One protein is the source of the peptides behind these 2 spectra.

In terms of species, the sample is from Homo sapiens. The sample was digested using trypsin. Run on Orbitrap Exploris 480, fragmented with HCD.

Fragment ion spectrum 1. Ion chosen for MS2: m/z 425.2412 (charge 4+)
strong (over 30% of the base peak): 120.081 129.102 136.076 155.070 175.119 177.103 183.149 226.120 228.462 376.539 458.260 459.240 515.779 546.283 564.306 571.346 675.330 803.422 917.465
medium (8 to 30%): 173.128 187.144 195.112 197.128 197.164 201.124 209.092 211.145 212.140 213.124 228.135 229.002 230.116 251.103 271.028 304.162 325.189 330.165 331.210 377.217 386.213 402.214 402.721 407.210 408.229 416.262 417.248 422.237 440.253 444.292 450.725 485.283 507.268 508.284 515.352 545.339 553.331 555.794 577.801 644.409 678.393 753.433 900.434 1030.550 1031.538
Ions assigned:
175.119: y1
304.162: y2
417.248: y3
546.283: y4
675.330: y5
803.422: y6
402.214: y6^2+
917.465: y7
459.240: y7^2+
1030.550: y8
515.779: y8^2+
564.306: y9^2+
376.539: y9^3+
458.260: b4
571.346: b5
900.434: y7-NH3
450.725: y7-NH3^2+
507.268: y8-NH3^2+
555.794: y9-NH3^2+
212.140: b2-H2O
213.124: b2-NH3
440.253: b4-H2O
553.331: b5-H2O
173.128: int. TV-CO
183.149: int. LP-CO
201.124: int. TV
211.145: int. LP
228.135: int. LN
325.189: int. PLN
330.165: int. TVE
Assignment: KTVELPLNKEEIER - 99%

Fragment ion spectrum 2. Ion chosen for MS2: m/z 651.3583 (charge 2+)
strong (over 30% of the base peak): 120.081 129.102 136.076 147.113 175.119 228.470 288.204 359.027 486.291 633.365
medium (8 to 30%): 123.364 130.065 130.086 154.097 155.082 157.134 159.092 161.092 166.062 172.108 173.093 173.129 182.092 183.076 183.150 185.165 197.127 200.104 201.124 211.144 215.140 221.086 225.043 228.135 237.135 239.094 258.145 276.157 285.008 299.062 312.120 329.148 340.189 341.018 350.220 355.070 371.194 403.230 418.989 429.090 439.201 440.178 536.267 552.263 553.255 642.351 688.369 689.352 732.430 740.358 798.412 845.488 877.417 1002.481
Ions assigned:
147.113: y1
276.157: y2
486.291: y4
633.365: y5
732.430: y6
200.104: b2
329.148: b3
129.102: y1-H2O
130.086: y1-NH3
258.145: y2-H2O
182.092: b2-H2O
183.076: b2-NH3
312.120: b3-NH3
439.201: b4-H2O
440.178: b4-NH3
553.255: b5-NH3
798.412: b7-H2O
172.108: a2
642.351: prec-H2O^2+
340.189: int. PLE
371.194: int. EQL
120.081: imm(F)
Assignment: QAEQLVFPLEK - 99%

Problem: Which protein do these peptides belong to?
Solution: U3 small nucleolar RNA-associated protein 14 homolog A (UTP14A, Q9BVJ6).

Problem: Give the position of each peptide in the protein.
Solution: KTVELPLNKEEIER (114-127), QAEQLVFPLEK (153-163).

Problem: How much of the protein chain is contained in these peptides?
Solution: Of 771 residues, they cover 25 (3%).